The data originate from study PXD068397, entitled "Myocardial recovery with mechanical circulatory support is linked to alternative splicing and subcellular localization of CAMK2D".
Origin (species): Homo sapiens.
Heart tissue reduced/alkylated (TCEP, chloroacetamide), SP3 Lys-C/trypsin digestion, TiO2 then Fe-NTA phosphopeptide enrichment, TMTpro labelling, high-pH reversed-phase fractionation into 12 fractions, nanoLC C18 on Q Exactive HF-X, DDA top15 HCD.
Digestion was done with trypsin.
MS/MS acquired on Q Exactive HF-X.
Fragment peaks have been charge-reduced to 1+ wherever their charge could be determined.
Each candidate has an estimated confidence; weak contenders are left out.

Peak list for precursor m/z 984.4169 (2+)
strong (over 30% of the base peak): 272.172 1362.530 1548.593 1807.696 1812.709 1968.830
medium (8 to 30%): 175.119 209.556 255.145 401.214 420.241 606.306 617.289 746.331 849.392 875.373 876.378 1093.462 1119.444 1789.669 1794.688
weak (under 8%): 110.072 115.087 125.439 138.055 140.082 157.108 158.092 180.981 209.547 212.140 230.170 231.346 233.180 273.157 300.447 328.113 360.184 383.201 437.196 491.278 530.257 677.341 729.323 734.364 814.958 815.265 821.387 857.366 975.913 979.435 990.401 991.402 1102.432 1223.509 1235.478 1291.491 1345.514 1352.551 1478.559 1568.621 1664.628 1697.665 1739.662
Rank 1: (tmtpro)-DADAGDEDEESEEPR [firm]
Modifications: a TMTpro tag on the N-terminus | Formula: C71[13C]7H119N19[15N]2O38 | Calculated monoisotopic mass: 1966.8200 Da | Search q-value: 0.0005 | Taxon: Homo sapiens
Assignments:
y1	175.119
y2	272.172
y3	401.214
y4	530.257
y5	617.289
y6	746.331
y7	875.373
y8	990.401
y9	1119.444
y11	1291.491
y12	1362.530
y14	1548.593
b1	420.241
b2	491.278
b3	606.306
b4	677.341
b5	734.364
b6	849.392
b8	1093.462
y1-H2O	157.108
y1-NH3	158.092
y2-NH3	255.145
y3-H2O	383.201
y7-H2O	857.366
y12-NH3	1345.514
y7 M+1	876.378
y8 M+1	991.402